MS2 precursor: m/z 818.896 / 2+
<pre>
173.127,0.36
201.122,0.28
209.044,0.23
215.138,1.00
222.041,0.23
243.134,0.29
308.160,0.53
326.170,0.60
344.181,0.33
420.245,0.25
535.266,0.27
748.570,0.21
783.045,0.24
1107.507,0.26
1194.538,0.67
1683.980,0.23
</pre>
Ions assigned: 215.14 [a2]; 1194.54 [y12]; 326.17 [b3-18]; 173.13 [int(TV-28)]; 344.18 [b3]; 243.13 [b2]; 201.12 [int(TV)]; 535.27 [y5]; 1107.51 [y11]; 420.25 [y4]
ID: ELTVSGDEGTLDTATK, fairly high
Formula: C67H113N17O30
Calculated monoisotopic mass: 1635.7839 Da
Share of listed intensity explained: 72%
Bond coverage: 6 of 15
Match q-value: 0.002
From protein: LPS export ABC transporter periplasmic protein LptC (NITMOv2_1235, A0A0K2G9N4)
Organism: Nitrospira moscoviensis
Precursor neutral mass: 1635.777 Da
Stretches of unproven order: E1-L2, G6-L11, T13-K16

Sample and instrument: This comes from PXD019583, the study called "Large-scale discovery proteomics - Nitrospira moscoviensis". Species: Nitrospira moscoviensis. Sample details: run type: fraction series; strain: M-1; genome: NZ_CP011801.1; material: cells; medium: NOB mineral salts medium with nitrite; setting: membrane bioreactor, steady state; extract: soluble protein fraction, high pH reversed-phase fractionated; fraction: high pH fraction 1. Protease for the digest: trypsin. Mass spectrometer: Q Exactive.